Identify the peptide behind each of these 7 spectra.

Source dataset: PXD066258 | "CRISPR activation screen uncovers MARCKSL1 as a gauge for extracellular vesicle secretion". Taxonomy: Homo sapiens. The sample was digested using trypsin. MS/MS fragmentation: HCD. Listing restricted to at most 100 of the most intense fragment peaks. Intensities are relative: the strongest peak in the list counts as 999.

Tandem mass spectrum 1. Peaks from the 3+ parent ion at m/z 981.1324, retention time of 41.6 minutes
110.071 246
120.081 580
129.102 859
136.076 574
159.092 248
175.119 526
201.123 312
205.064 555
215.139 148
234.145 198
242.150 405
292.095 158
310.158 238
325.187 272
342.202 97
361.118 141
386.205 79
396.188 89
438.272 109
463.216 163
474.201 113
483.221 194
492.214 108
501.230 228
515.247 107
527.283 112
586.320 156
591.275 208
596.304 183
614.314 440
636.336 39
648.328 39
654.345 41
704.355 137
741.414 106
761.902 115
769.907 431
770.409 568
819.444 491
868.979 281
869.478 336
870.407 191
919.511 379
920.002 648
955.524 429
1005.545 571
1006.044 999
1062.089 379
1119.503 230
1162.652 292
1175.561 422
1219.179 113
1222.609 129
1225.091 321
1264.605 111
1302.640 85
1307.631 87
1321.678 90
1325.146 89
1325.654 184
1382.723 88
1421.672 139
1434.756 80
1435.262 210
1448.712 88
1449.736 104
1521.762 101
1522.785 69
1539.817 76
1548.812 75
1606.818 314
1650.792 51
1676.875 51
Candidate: M(ox)GSSLVIEISEEEVNKMESQLQNDSK as its M+1 isotope
ID confidence: 90%
Alternative assignments: -
Formula: C120H202N32O49S2 | Calculated mass: 2939.3740 Da
Ions assigned:
m/z 129.102: y1-H2O
m/z 205.064: b2
m/z 234.145: y2
m/z 292.095: b3
m/z 361.118: b4-H2O
m/z 463.216: y4
m/z 474.201: b5-H2O
m/z 492.214: b5
m/z 527.283: b6-CH4SO
m/z 591.275: b6
m/z 704.355: b7
m/z 1175.561: b21(2+)
m/z 1225.091: y21(2+)
m/z 1307.631: y11
m/z 1325.146: y23(2+)
m/z 1325.654: y23(2+)+i
m/z 1421.672: y12

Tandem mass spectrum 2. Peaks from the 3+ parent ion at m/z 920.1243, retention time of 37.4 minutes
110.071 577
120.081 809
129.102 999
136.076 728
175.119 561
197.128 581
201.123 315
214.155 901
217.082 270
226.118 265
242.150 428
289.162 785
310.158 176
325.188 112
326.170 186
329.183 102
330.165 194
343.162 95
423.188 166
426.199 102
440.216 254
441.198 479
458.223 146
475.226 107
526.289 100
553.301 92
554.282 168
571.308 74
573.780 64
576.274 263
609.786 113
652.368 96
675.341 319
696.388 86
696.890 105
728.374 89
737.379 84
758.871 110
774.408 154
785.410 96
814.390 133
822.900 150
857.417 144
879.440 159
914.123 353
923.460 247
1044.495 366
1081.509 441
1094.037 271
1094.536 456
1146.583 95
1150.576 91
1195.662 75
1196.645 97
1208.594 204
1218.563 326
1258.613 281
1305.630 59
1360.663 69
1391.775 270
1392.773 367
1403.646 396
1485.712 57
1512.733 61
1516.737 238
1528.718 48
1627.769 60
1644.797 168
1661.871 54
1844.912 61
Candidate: QITDLVDQSIQINAHC(cam)FVVTADNR as its M+1 isotope
ID confidence: 99%
Alternative assignments: -
Formula: C117H189N35O40S | Calculated mass: 2756.3552 Da
Ions assigned:
m/z 110.071: H immonium
m/z 120.081: F immonium
m/z 175.119: y1
m/z 201.123: int(SI)
m/z 214.155: a2
m/z 217.082: int(TD)
m/z 242.150: b2
m/z 289.162: y2
m/z 325.188: b3-H2O
m/z 326.170: b3-NH3
m/z 329.183: int(QSI)
m/z 330.165: int(ITD)
m/z 343.162: int(VDQ)
m/z 440.216: b4-H2O
m/z 441.198: b4-NH3
m/z 458.223: b4
m/z 475.226: y4
m/z 553.301: b5-H2O
m/z 554.282: b5-NH3
m/z 571.308: b5
m/z 576.274: y5
m/z 609.786: y10(2+)
m/z 652.368: b6-H2O
m/z 675.341: y6
m/z 758.871: y13(2+)
m/z 774.408: y7
m/z 785.410: b7
m/z 814.390: y14-NH3(2+)
m/z 822.900: y14(2+)
m/z 879.440: y15(2+)
m/z 914.123: p-NH3(3+)
m/z 1044.495: y18(2+)
m/z 1081.509: y9
m/z 1094.037: y19(2+)
m/z 1094.536: y19(2+)+i
m/z 1150.576: y20(2+)
m/z 1218.563: y10
m/z 1258.613: y22(2+)
m/z 1403.646: y12
m/z 1516.737: y13
m/z 1627.769: y14-NH3
m/z 1644.797: y14
m/z 1844.912: y16

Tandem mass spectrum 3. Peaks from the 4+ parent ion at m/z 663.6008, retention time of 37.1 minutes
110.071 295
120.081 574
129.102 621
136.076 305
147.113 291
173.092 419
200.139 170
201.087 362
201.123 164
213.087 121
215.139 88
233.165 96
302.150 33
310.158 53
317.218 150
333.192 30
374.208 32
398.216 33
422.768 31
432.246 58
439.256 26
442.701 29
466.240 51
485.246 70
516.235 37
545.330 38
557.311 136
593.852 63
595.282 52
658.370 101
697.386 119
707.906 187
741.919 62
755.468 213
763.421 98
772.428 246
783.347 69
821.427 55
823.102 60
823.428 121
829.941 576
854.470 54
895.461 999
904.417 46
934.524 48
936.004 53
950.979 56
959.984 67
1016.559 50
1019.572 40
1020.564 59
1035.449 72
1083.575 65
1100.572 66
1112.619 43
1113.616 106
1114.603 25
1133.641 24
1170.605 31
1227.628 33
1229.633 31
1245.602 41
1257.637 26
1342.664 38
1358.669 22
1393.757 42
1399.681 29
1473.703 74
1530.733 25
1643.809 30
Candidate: FLHC(cam)TEKDLIPYLEKLSDSTLK as its M+1 isotope
ID confidence: 90%
Alternative assignments: -
Formula: C120H192N28O37S | Calculated mass: 2649.3724 Da
Ions assigned:
m/z 110.071: H immonium
m/z 120.081: F immonium
m/z 129.102: y1-H2O
m/z 136.076: Y immonium
m/z 147.113: y1
m/z 233.165: a2
m/z 374.208: int(IPY)
m/z 398.216: b3
m/z 439.256: int(DLIP)
m/z 516.235: b8(2+)
m/z 697.386: y12(2+)
m/z 763.421: y7
m/z 1020.564: y9
m/z 1133.641: y10
m/z 1229.633: a10
m/z 1257.637: b10
m/z 1393.757: y12

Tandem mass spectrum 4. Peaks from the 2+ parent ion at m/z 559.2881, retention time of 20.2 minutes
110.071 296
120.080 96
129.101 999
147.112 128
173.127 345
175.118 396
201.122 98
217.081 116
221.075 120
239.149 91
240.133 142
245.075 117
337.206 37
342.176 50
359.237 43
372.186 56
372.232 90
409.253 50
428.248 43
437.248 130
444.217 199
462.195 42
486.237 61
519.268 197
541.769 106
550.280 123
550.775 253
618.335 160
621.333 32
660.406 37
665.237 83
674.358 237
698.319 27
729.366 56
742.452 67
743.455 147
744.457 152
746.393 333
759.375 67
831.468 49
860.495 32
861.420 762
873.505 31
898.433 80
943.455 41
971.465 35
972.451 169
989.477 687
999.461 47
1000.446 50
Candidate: KQDQVC(cam)IAR
ID confidence: 99%
Alternative assignments: -
Formula: C45H80N16O15S | Calculated mass: 1116.5710 Da | Cleavage: one end was not made by the enzyme
Ions assigned:
m/z 175.118: y1
m/z 239.149: b2-H2O
m/z 240.133: b2-NH3
m/z 359.237: y3
m/z 372.186: b3
m/z 486.237: y8-H2O(2+)
m/z 519.268: y4
m/z 550.280: p-H2O(2+)
m/z 550.775: p-NH3(2+)
m/z 618.335: y5
m/z 729.366: y6-NH3
m/z 746.393: y6
m/z 861.420: y7
m/z 943.455: b8
m/z 971.465: y8-H2O
m/z 972.451: y8-NH3
m/z 989.477: y8

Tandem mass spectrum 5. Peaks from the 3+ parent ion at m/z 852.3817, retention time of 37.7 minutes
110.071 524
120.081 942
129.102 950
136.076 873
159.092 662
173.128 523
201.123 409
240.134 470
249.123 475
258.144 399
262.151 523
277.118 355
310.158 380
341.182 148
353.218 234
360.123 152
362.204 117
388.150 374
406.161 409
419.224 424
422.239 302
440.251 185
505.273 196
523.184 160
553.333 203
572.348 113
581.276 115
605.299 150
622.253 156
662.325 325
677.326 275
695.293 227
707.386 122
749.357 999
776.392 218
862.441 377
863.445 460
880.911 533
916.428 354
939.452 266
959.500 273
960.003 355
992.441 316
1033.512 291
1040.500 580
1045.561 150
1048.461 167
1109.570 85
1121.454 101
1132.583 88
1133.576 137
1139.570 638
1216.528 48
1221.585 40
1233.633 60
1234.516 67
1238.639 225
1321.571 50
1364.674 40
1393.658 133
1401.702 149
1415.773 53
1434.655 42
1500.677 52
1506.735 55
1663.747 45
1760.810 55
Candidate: EFEMWAPDM(ox)YVVTYVGDKDSR as its M+1 isotope
ID confidence: 99%
Alternative assignments: -
Formula: C114H164N26O37S2 | Calculated mass: 2553.1192 Da
Ions assigned:
m/z 120.081: F immonium
m/z 136.076: Y immonium
m/z 159.092: W immonium
m/z 173.128: int(VT-CO)
m/z 201.123: int(VT)
m/z 249.123: a2
m/z 262.151: y2
m/z 277.118: b2
m/z 360.123: int(PDM(ox))
m/z 388.150: b3-H2O
m/z 406.161: b3
m/z 505.273: y4
m/z 523.184: int(PDM(ox)Y)
m/z 622.253: int(PDM(ox)YV)
m/z 677.326: y6
m/z 776.392: y7
m/z 880.911: y15(2+)
m/z 916.428: y16(2+)
m/z 939.452: y8
m/z 1040.500: y9
m/z 1139.570: y10
m/z 1238.639: y11
m/z 1401.702: y12
m/z 1760.810: y15

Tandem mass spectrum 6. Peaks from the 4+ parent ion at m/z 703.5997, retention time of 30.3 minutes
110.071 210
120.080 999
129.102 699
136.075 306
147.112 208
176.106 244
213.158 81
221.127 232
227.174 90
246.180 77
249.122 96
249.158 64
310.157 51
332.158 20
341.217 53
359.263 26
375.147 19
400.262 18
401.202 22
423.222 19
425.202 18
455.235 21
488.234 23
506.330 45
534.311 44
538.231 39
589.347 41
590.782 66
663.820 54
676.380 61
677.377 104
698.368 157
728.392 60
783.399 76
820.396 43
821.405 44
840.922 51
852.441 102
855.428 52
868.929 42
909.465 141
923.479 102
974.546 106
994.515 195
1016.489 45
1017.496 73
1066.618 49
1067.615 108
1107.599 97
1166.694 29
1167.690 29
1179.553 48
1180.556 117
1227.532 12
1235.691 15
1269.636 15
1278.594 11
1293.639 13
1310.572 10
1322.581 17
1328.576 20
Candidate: FTTNANHVVFN(deam)GDGTKIAAGSSDFLVK
ID confidence: 85%
Alternative assignments: -
Formula: C125H191N33O41 | Calculated mass: 2810.3875 Da
Ions assigned:
m/z 110.071: H immonium
m/z 120.080: F immonium
m/z 129.102: y1-H2O
m/z 147.112: y1
m/z 213.158: int(LV)
m/z 221.127: a2
m/z 246.180: y2
m/z 249.122: b2
m/z 332.158: b3-H2O
m/z 359.263: y3
m/z 506.330: y4
m/z 821.405: y24(3+)
m/z 840.922: y17(2+)
m/z 852.441: y8
m/z 923.479: y9
m/z 994.515: y10
m/z 1107.599: y11
m/z 1235.691: y12

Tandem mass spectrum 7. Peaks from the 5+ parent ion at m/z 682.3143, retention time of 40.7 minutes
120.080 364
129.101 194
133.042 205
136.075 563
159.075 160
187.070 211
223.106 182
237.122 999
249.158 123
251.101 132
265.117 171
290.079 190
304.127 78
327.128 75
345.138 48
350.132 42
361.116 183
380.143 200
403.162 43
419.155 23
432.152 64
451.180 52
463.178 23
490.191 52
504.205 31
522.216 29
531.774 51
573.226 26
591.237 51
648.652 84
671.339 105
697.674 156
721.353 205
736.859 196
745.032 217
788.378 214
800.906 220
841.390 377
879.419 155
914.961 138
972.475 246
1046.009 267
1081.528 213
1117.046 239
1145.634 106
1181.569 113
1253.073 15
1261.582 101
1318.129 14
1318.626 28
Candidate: TYDAASYIC(cam)EAAFDEVKMAAHTMGNATVGRR as its M+1 isotope
ID confidence: 99%
Alternative assignments: -
Formula: C144H224N42O48S3 | Calculated mass: 3405.5540 Da
Ions assigned:
m/z 120.080: F immonium
m/z 133.042: C(cam) immonium
m/z 136.075: Y immonium
m/z 159.075: int(AS)
m/z 187.070: int(DA)
m/z 223.106: int(SY-CO)
m/z 237.122: a2
m/z 251.101: int(SY)
m/z 265.117: b2
m/z 290.079: int(C(cam)E)
m/z 345.138: int(DAAS)
m/z 350.132: int(YDA)
m/z 361.116: int(C(cam)EA)
m/z 380.143: b3
m/z 403.162: int(IC(cam)E)
m/z 432.152: int(C(cam)EAA)
m/z 451.180: b4
m/z 463.178: int(AFDE)
m/z 504.205: b5-H2O
m/z 522.216: b5
m/z 531.774: y10(2+)
m/z 591.237: b6-H2O
m/z 648.652: y18(3+)
m/z 671.339: y13(2+)
m/z 697.674: y19(3+)
m/z 721.353: y20(3+)
m/z 736.859: y14(2+)
m/z 745.032: y21(3+)
m/z 800.906: y15(2+)
m/z 841.390: y23(3+)
m/z 914.961: y17(2+)
m/z 972.475: y18(2+)
m/z 1046.009: y19(2+)
m/z 1081.528: y20(2+)
m/z 1117.046: y21(2+)
m/z 1181.569: y22(2+)
m/z 1253.073: y23-NH3(2+)
m/z 1261.582: y23(2+)
m/z 1318.129: y24(2+)
m/z 1318.626: y24(2+)+i